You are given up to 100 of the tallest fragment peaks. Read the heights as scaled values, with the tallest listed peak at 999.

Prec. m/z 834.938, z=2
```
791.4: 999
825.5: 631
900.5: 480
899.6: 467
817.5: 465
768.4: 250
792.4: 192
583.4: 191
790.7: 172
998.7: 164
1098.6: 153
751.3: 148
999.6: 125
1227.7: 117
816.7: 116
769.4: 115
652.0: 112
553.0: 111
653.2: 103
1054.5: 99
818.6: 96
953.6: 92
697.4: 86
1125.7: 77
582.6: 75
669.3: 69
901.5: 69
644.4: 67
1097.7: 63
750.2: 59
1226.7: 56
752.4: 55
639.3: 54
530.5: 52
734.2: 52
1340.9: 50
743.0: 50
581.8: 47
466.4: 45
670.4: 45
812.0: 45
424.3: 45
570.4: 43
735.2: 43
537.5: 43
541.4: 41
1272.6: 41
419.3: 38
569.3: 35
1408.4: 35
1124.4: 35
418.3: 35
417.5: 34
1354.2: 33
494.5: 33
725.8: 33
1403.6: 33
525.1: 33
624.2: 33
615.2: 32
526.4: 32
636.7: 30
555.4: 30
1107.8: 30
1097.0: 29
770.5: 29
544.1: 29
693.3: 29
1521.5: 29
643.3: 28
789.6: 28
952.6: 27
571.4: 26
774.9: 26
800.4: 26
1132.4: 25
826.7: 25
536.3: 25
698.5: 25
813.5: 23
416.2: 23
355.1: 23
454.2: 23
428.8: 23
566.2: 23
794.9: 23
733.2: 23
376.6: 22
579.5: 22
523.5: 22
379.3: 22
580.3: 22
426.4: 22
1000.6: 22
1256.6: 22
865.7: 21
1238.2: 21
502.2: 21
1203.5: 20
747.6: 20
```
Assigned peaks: 379.3 [y3], 466.4 [y4], 537.5 [y5], 697.4 [y6], 768.4 [y7], 953.6 [y9], 1054.5 [y10], 1125.7 [y11], 1256.6 [y12], 615.2 [b6], 1203.5 [b12], 1403.6 [b14], 751.3 [y7-NH3], 526.4 [b5-H2O], 1272.6 [b13-H2O], 825.5 [p-H2O^2], 752.4 [y7-NH3 M+1], 769.4 [y7 M+1]
Sequences that fit:
- LALDMATNAAC(+57.02)ASLLK(+6.02) (99%)
Modified residues: carbamidomethylation on C11 and a heavy SILAC label on K16 | Molecular formula: C64[13C]6H123N19O23S2 | Share of listed intensity explained: 22% | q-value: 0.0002 | Source protein: Osteoclast-stimulating factor 1 (Ostf1, Q62422) | Observed mass: 1667.861 Da | Order not shown by the fragments: L1-D4, N8-A9, L15-K16

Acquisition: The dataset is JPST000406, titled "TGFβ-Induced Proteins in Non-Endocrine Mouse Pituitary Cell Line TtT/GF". The sample comes from Mus musculus. Digest: trypsin. Recorded on LTQ Orbitrap. MS2 resolution: low (0.5 m/z tolerance).